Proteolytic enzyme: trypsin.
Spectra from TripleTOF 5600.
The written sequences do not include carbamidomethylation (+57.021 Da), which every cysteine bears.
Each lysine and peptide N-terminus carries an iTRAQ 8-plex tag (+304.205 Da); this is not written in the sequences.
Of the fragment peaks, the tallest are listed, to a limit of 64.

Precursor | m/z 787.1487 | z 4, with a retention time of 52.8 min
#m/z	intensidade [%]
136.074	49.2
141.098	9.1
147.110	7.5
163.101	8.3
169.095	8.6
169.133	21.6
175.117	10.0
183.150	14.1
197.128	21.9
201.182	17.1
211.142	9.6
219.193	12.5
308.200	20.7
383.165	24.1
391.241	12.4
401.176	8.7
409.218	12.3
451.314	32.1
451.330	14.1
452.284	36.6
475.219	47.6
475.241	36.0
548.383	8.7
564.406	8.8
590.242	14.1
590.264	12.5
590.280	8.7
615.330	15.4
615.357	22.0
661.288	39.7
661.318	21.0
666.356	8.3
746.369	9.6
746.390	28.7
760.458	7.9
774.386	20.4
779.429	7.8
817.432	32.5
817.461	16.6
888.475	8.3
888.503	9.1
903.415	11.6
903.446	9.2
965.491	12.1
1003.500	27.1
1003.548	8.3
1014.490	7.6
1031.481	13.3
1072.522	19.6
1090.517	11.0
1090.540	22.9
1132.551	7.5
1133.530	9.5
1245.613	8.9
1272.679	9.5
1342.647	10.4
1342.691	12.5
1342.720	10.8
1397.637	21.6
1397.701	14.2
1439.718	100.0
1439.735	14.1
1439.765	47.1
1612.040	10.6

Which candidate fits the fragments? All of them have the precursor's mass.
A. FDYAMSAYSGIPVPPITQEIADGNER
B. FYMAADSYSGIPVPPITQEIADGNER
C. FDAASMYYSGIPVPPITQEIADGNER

Candidate B, FYMAADSYSGIPVPPITQEIADGNER.

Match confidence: near certain
Ion assignments:
  175.117 y(1)
  475.219 y(4)
  590.242 y(5)
  661.288 y(6)
  774.386 y(7)
  903.415 y(8)
  1031.481 y(9)
  1245.613 y(11)
  1342.647 y(12)
  1439.718 y(13)
  452.284 b(1)
  615.357 b(2)
  746.390 b(3)
  817.432 b(4)
  888.475 b(5)
  1003.500 b(6)
  1090.517 b(7)
  1397.637 b(10)
  401.176 y(3)-17
  1072.522 b(7)-18
  169.133 int PV-28
  197.128 int PV
  308.200 int PPI
  136.074 imm(Y)